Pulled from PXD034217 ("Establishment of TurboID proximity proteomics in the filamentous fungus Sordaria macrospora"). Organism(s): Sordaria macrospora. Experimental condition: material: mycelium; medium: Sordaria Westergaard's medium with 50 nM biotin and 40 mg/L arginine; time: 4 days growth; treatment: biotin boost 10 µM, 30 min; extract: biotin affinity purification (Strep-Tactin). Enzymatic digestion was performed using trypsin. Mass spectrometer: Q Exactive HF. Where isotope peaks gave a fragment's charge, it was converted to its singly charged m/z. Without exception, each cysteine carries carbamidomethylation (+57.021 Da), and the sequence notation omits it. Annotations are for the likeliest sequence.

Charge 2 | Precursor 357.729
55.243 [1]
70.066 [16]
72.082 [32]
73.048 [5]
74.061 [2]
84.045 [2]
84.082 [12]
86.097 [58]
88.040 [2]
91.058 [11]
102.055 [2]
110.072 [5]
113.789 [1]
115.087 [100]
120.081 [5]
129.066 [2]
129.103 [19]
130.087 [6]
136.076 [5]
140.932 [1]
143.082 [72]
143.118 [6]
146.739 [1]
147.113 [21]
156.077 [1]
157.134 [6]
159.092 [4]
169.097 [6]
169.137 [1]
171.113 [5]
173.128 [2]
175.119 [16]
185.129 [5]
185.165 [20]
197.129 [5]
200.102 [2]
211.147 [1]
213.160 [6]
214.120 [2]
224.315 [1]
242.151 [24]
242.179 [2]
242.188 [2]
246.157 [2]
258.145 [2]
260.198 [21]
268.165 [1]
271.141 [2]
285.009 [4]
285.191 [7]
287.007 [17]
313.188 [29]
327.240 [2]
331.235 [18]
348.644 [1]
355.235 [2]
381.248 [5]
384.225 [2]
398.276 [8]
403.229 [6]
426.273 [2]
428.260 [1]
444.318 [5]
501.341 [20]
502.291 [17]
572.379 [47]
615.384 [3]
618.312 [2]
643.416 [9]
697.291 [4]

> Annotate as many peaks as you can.
147.113 y1, 260.198 y2, 331.235 y3, 444.318 y4, 501.341 y5, 572.379 y6, 643.416 y7, 143.082 b2, 214.120 b3, 271.141 b4, 384.225 b5, 129.103 y1-H2O, 130.087 y1-NH3, 242.188 y2-H2O, 115.087 a2, 129.066 AG internal, 143.118 GI-CO internal, 157.134 IA-CO internal, 171.113 GI internal, 185.129 IA internal, 200.102 AAG internal, 242.151 AGI internal, 313.188 AAGI internal, 355.235 GIAL internal, 84.082 immonium K-NH3, 86.097 immonium L/I

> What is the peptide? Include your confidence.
{"AAAGIALK": 0.99}